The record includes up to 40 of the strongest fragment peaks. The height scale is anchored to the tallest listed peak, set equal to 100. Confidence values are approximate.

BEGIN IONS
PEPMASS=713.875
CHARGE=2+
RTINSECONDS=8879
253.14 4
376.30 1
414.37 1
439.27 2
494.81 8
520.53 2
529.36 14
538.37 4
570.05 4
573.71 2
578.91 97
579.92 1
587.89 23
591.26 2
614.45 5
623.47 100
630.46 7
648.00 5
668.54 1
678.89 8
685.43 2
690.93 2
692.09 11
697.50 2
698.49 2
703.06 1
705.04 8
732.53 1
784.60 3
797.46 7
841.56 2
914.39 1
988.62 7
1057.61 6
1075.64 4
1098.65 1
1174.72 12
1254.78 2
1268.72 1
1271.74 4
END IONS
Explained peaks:
253.14 → y2+ +AY
439.27 → y4+ +SV
797.46 → y7+ +PNF
414.37 → b2+ +(tmt)-AI
630.46 → b4+ +SE
841.56 → b6+ +PN
988.62 → b7+ +F
1075.64 → b8+ +S
1174.72 → b9+ +V
1057.61 → b8-H2O+
705.04 → prec-H2O++
Candidate: (tmt)-AISEPNFSVAY
Chance of being right: 90%
Modifications: a TMT 6/10/11-plex tag on the N-terminus | Elemental formula: C63[13C]4H100N13[15N]O20 | Bond coverage: 6 of 10 | Source protein: Eukaryotic translation initiation factor 4 gamma 1 (EIF4G1, Q04637) | Protein positions: 805-815 | Species: Homo sapiens | Order not shown by the fragments: A1-I2, S3-E4, P5-N6, A10-Y11

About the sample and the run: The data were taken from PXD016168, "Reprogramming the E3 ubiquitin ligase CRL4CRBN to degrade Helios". The sample derives from Homo sapiens. The digest was prepared with trypsin. The peptide ions were fragmented by CID; the mass spectrometer was Orbitrap Fusion Lumos. Fragments were measured at unit resolution, so match them within 0.5 m/z.